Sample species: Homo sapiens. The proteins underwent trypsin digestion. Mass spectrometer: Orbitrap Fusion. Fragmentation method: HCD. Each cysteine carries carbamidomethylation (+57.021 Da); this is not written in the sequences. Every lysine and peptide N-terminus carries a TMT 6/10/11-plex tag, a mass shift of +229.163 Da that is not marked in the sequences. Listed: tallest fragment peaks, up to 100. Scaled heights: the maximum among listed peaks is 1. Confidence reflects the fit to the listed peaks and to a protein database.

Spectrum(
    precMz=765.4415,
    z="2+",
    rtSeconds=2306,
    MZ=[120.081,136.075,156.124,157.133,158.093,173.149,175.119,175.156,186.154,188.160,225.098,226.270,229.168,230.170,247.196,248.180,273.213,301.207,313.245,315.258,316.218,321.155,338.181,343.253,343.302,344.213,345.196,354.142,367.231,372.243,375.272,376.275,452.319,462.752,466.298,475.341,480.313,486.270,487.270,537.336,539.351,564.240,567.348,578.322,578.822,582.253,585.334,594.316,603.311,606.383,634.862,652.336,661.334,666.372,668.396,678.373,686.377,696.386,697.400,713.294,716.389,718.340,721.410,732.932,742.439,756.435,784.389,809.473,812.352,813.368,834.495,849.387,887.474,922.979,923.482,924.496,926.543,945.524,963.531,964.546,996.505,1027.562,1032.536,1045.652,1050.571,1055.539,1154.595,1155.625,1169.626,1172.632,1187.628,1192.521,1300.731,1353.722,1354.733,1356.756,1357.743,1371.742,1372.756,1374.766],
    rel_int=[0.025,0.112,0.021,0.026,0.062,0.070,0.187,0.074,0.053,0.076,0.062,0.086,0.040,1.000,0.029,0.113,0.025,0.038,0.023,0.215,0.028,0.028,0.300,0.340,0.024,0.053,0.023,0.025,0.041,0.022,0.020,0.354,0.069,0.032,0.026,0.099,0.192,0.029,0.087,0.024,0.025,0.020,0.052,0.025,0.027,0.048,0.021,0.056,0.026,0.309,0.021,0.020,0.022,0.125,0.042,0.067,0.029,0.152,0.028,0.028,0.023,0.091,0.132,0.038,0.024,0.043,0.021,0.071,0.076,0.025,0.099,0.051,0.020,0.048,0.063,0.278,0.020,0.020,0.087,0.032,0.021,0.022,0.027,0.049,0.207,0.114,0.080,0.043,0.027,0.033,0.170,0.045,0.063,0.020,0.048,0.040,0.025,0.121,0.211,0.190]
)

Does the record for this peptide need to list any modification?
None to report.

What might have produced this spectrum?
1) LHSELDMVK, very high

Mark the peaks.
ion	m/z
y1	376.275
y2	475.341
y3	606.383
y4	721.410
y5	834.495
y6	963.531
y7	1050.571
y8	1187.628
y8^2+	594.316
b1	343.253
b2	480.313
b3	567.348
b4	696.386
b5	809.473
b6	924.496
b6^2+	462.752
b7	1055.539
b8	1154.595
y6-H2O	945.524
y8-H2O	1169.626
b4-H2O	678.373
a1	315.258
a2	452.319
a3	539.351
a4	668.396
precursor-H2O^2+	756.435
int. HS	225.098
int. HSE	354.142
tag ion	230.170

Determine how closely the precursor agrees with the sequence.
The error is -0.3 ppm relative to the theoretical m/z of 765.4417.